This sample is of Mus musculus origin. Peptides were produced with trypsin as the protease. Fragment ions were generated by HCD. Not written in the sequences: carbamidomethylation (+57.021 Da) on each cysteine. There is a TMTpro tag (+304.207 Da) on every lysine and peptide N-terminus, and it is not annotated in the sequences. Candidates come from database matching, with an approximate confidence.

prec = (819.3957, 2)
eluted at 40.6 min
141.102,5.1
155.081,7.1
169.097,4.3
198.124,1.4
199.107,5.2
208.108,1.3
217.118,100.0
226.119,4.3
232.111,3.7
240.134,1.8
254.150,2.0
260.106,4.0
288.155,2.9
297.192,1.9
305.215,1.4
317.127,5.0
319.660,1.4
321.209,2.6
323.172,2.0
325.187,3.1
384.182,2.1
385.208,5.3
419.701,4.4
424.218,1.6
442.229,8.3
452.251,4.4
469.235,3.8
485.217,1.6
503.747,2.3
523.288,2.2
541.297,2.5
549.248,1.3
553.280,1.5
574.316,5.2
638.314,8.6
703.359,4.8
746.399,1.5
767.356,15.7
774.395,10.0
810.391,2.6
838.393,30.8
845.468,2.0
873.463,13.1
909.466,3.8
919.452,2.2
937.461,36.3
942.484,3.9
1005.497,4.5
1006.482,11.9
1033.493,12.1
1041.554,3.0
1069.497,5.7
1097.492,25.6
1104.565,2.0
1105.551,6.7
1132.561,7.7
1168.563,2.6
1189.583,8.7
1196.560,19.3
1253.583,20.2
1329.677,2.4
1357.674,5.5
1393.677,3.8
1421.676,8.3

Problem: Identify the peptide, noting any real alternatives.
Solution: M(ox)ADEAVCVGPAPT 0.99

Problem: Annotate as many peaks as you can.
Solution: y2 (217.12), y3 (288.16), y4 (385.21), y5 (442.23), y6 (541.30), b1 (452.25), b2 (523.29), b3 (638.31), b4 (767.36), b5 (838.39), b6 (937.46), b7 (1097.49), b8 (1196.56), b9 (1253.58), b11 (1421.68), y2-H2O (199.11), y5-H2O (424.22), b3-CH4SO (574.32), b4-CH4SO (703.36), b5-CH4SO (774.40), b6-CH4SO (873.46), b6-H2O (919.45), b7-CH4SO (1033.49), b8-CH4SO (1132.56), b9-CH4SO (1189.58), b11-CH4SO (1357.67), a6 (909.47), a7 (1069.50), a8 (1168.56), a11 (1393.68), parent-H2O^2+ (810.39), internal PA-CO (141.10), internal GP (155.08), internal PA (169.10), internal GPA (226.12), internal VC-CO (232.11), internal VGP (254.15), internal VC (260.11), internal CVG (317.13), internal GPAP (323.17), internal VGPA (325.19), intact tag (305.22)

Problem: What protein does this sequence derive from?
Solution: Propionyl-CoA carboxylase alpha chain, mitochondrial (Pcca, Q91ZA3), residues 101 to 113.

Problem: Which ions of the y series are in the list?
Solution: y2, y3, y4, y5 and y6.